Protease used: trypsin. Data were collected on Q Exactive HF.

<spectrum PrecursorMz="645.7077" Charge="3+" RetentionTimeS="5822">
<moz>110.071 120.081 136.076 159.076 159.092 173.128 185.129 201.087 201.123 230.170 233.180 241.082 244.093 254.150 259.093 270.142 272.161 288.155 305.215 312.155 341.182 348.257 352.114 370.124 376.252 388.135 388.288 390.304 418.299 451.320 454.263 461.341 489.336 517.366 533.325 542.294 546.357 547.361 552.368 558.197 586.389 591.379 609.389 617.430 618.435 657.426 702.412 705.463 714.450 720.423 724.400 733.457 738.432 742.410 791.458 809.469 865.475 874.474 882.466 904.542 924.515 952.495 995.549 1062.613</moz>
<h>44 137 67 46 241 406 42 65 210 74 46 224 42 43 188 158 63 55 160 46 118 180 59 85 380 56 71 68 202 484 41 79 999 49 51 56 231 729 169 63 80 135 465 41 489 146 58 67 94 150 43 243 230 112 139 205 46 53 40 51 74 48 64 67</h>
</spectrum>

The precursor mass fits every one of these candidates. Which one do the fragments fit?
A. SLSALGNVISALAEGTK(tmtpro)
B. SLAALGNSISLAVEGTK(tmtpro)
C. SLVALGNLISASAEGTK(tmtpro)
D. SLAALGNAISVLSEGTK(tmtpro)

A, peptide SLSALGNVISALAEGTK(tmtpro).

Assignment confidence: 99%
Peak labels:
173.128 a2
201.123 b2
254.150 internal-LSA-H2O
270.142 b3-H2O
272.161 internal-LSA
288.155 b3
305.215 tag ion
341.182 b4-H2O
451.320 y1
454.263 b5-H2O
552.368 y2
591.379 y3-H2O
609.389 y3
720.423 y4-H2O
724.400 b8-H2O
738.432 y4
742.410 b8
791.458 y5-H2O
809.469 y5
904.542 y6-H2O
924.515 b10-H2O
995.549 b11-H2O
1062.613 y8-H2O